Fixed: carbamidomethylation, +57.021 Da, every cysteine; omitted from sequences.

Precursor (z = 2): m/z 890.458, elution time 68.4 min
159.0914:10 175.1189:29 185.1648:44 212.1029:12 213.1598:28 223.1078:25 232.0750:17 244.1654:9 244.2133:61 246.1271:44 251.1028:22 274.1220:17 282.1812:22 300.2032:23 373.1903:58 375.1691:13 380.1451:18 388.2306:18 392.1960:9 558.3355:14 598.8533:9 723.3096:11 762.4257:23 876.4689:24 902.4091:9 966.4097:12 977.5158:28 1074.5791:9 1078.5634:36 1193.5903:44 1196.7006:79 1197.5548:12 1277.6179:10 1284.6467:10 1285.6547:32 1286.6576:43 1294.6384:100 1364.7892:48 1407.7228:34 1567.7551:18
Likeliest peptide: LVCITDTTNGFAVNVR (almost certain)
PTMs: only the fixed ones
Formula: C76H126N22O25S
Explained intensity: 54%
Backbone bonds with an ion: 11 of 15
Protein's organism: Entamoeba histolytica
Order taken from the database: L1-V2, G10-F11, A12-V13, N14-V15
Fragment matches:
- 175.1189: y1
- 185.1648: a2
- 213.1598: b2
- 246.1271: internal CI-28
- 274.1220: internal CI
- 373.1903: b3
- 375.1691: internal CIT
- 388.2306: y3
- 558.3355: y5
- 762.4257: y7
- 876.4689: y8
- 977.5158: y9
- 1078.5634: y10
- 1193.5903: y11
- 1277.6179: y12-17
- 1294.6384: y12
- 1407.7228: y13
- 1567.7551: y14

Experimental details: Material from Entamoeba histolytica HM-1:IMSS was analysed. Conditions of this sample: strain: HM-1:IMSS; material: trophozoites; genotype: empty vector (pEhEx-HA mock); treatment: DSP crosslinking; medium: BIS medium; extract: anti-HA co-immunoprecipitation eluate. Digested with trypsin. Recorded on Orbitrap Fusion Lumos.